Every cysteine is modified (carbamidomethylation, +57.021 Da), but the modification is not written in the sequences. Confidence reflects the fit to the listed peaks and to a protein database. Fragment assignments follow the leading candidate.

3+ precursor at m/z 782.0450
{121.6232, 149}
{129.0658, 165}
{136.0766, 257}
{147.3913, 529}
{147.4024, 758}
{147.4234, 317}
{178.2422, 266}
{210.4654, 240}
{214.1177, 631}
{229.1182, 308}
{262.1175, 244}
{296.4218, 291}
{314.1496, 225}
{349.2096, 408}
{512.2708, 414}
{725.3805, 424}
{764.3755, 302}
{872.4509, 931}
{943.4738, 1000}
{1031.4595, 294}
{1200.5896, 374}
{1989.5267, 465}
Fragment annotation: 349.2096 y3, 512.2708 y4, 725.3805 y6, 872.4509 y7, 943.4738 y8, 1200.5896 y10, 214.1177 b2, 1031.4595 b9, 262.1175 int(FN), 136.0766 Y immonium
Proposed peptide: VNEFNNNQALEQAFNVYTTK
Confidence in the match: 0.90
Theoretical neutral mass: 2343.1131 Da
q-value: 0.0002
Protein: Atlastin-like isoform X1 (LOC113501762, A0A7E5WDP5)
Protein positions: 665-684

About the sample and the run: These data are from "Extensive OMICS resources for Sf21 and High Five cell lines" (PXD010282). Organisms in this study: Spodoptera frugiperda and Trichoplusia ni. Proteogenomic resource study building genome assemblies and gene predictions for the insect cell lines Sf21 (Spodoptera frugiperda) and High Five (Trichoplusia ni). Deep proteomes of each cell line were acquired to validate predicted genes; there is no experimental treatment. Experimental condition: strain: High Five; material: cells; extract: tryptic peptides, high pH reversed-phase prefractionated; method: MaxQuant Andromeda peak list, HCD FTMS. Digestion of the proteins employed trypsin. The peak lists were processed by MaxQuant, which moves fragments of known charge to their 1+ m/z.